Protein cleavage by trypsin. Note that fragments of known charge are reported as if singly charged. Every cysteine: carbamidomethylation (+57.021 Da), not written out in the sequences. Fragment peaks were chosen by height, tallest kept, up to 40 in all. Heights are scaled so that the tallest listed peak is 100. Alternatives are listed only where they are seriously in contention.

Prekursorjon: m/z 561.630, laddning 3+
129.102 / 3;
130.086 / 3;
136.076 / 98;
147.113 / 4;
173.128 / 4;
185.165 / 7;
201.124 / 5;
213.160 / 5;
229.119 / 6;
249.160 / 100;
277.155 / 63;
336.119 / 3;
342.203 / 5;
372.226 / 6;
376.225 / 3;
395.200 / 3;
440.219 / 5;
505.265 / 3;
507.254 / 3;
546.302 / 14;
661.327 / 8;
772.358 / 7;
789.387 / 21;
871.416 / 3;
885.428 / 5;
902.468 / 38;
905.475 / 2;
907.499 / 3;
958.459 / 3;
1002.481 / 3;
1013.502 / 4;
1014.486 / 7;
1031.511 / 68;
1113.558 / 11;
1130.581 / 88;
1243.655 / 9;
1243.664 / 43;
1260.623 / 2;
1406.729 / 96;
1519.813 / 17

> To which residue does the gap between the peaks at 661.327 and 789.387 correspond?
Delta = 128.060; match: glutamine (Q) (residue mass 128.059).

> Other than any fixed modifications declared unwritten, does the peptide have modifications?
No, none to report.

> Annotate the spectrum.
y_1-H2O	129.102
y_1-NH3	130.086
imm(Y)	136.076
y_1	147.113
int LV-CO	185.165
int VE-CO	201.124
int LV	213.160
int VE	229.119
a_2	249.160
b_2	277.155
int LVE	342.203
int YLV	376.225
y_6++	395.200
b_3	440.219
int YLVE	505.265
y_8-H2O++	507.254
y_4	546.302
y_5	661.327
y_6-NH3	772.358
y_6	789.387
y_7	902.468
y_8-H2O	1013.502
y_8-NH3	1014.486
y_8	1031.511
y_9-NH3	1113.558
y_9	1130.581
y_10	1243.664
y_11	1406.729
y_12	1519.813

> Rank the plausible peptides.
YLYLVELQDRNEK (confidence 99%)

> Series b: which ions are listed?
b2 and b3.

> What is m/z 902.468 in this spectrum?
That peak, m/z 902.468, is y_7: the last 7 residues (LQDRNEK), charge 1+.